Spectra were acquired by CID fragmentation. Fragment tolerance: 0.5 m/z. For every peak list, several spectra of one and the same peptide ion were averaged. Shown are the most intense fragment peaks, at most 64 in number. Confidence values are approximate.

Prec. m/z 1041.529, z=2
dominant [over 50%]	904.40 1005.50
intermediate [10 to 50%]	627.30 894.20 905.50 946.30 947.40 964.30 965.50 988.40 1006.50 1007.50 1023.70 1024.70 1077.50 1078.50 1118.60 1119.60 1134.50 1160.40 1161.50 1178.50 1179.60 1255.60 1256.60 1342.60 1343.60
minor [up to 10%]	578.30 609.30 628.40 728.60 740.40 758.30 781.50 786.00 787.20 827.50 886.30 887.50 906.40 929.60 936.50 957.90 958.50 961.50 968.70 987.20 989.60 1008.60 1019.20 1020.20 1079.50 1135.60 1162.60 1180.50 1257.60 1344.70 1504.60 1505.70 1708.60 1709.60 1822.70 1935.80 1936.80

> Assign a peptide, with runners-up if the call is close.
Q(pyro)LASEDISHITPTQGFNIK
Assignment confidence: very high, 99%
Also possible: nothing close

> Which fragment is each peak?
y9 1005.50, y8 904.40, y9 iso1 1006.50, b11 1178.50, b10 1077.50, y8 iso1 905.50, y9-NH3 988.40, b11 iso1 1179.60, y12 1342.60, b9-H2O 946.30, y10 1118.60, b11-H2O 1160.40, b9 964.30, y11 1255.60, b10 iso1 1078.50, y12 iso1 1343.60, y10 iso1 1119.60, y11 iso1 1256.60, b9-H2O iso1 947.40, b6 627.30, y16 2+ 894.20, y9-NH3 iso1 989.60, b18 2+ 968.70, y14 2+ 786.00, b14 1504.60, y8-NH3 887.50, y13 2+ 728.60, y5 578.30, b14 iso1 1505.70, b18 iso1 1936.80, b7 740.40, b15 2+ 781.50, b8 827.50, b18 1935.80, b17 1822.70, b6-H2O 609.30, y17 2+ 929.60

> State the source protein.
ADP-ribosylation factor-like protein 3 (Arl3, P37996), residues 36 to 54.